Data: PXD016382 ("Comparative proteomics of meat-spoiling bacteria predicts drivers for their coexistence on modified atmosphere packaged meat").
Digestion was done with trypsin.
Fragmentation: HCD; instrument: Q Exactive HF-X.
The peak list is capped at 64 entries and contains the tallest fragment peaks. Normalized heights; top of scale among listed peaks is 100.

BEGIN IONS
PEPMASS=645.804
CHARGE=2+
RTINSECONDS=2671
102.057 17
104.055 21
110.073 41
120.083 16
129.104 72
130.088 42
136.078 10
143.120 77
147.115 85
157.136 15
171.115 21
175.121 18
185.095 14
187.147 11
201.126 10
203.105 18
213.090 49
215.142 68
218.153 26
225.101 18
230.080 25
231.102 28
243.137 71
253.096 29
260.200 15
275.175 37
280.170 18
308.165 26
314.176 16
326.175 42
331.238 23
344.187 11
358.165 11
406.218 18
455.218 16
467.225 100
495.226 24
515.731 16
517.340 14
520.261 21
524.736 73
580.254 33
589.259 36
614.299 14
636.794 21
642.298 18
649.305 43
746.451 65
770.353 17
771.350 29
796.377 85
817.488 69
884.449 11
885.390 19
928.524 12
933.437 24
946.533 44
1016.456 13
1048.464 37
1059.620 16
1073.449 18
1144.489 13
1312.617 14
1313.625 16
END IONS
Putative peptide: LEDHFENMGAK
Confidence: high
Chemical formula: C55H83N15O19S
Calculated mass: 1289.5710 Da
Explained intensity: 60%
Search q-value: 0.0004
Measured neutral mass: 1289.593 Da
Peptide ends: one end was not made by the enzyme
Stretches of unproven order: none
Fragment assignments: 102.057 E immonium, 104.055 M immonium, 110.073 H immonium, 120.083 F immonium, 129.104 y1-H2O, 130.088 y1-NH3, 147.115 y1, 201.126 y2-NH3, 215.142 a2, 218.153 y2, 225.101 int DH-CO, 243.137 b2, 253.096 int DH, 275.175 y3, 358.165 b3, 406.218 y4, 467.225 y8^2, 495.226 b4, 515.731 y9-H2O^2, 520.261 y5, 524.736 y9^2, 580.254 y10-H2O^2, 589.259 y10^2, 614.299 a5, 636.794 prec-H2O^2, 642.298 b5, 649.305 y6, 796.377 y7, 885.390 b7, 933.437 y8, 1048.464 y9, 1073.449 b9, 1144.489 b10